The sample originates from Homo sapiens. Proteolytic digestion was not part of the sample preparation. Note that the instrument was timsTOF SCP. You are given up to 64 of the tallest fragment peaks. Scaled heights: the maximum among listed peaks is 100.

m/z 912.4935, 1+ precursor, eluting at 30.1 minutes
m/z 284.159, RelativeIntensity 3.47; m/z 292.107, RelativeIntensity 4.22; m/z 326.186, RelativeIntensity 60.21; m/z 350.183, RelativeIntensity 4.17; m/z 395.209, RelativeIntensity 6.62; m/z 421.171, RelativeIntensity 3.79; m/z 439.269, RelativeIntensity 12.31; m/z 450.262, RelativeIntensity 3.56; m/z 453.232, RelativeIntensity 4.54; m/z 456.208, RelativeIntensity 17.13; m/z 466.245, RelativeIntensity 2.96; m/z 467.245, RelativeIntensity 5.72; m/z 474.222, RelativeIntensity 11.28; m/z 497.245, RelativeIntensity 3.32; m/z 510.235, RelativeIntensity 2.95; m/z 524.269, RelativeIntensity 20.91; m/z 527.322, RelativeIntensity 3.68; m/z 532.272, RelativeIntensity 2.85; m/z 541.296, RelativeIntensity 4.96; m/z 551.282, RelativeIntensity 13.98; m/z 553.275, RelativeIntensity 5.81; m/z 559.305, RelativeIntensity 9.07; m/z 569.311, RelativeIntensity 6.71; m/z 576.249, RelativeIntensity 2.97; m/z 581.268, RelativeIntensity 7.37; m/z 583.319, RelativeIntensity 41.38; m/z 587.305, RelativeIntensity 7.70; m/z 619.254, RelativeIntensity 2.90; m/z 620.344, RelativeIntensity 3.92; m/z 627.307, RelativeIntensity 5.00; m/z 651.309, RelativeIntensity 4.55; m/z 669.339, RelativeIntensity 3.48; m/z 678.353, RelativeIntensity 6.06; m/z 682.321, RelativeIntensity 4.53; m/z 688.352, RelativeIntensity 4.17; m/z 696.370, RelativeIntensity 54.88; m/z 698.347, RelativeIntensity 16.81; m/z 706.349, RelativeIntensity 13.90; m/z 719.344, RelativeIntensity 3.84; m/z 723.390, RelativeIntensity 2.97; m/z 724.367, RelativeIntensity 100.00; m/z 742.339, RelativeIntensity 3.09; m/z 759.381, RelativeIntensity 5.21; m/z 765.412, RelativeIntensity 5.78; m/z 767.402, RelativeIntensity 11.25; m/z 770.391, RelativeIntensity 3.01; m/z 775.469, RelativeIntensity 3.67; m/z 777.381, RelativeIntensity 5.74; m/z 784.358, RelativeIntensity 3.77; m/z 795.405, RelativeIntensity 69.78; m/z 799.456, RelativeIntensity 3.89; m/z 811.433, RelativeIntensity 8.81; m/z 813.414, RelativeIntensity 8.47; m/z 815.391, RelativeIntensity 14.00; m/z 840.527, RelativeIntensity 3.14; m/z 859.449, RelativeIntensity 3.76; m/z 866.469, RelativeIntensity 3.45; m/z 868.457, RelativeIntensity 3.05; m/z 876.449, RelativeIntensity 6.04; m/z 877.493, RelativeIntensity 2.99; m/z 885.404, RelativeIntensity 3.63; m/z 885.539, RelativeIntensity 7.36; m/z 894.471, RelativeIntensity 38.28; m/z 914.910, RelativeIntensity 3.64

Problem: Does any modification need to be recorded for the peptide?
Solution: Modifications to report: none.

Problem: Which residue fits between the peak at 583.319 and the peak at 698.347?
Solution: The gap is 115.028, which matches aspartate (D), residue mass 115.027.

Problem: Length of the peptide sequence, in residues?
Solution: Its length is 9 residues.

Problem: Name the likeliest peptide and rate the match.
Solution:
- TLDGSLHAV, probability 99%

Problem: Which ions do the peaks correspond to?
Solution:
ion	m/z
y3	326.186
internal GSLH	395.209
y4	439.269
b5-18	456.208
b5	474.222
a6	559.305
y6	583.319
b6	587.305
a7	696.370
y7	698.347
b7-18	706.349
b7	724.367
a8	767.402
b8-18	777.381
b8	795.405
y8	811.433
prec-18	894.471

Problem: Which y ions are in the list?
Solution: y3, y4, y6, y7 and y8.

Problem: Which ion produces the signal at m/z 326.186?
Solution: At m/z 326.186 the ion is y3, which denotes the last 3 residues (HAV), charge 1+.

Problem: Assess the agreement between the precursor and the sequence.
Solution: The calculated m/z equals 912.4785; accordingly, the error equals +16.4 ppm.

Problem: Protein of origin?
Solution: Serine/threonine-protein kinase/endoribonuclease IRE1 (ERN1, O75460), residues 37 to 45.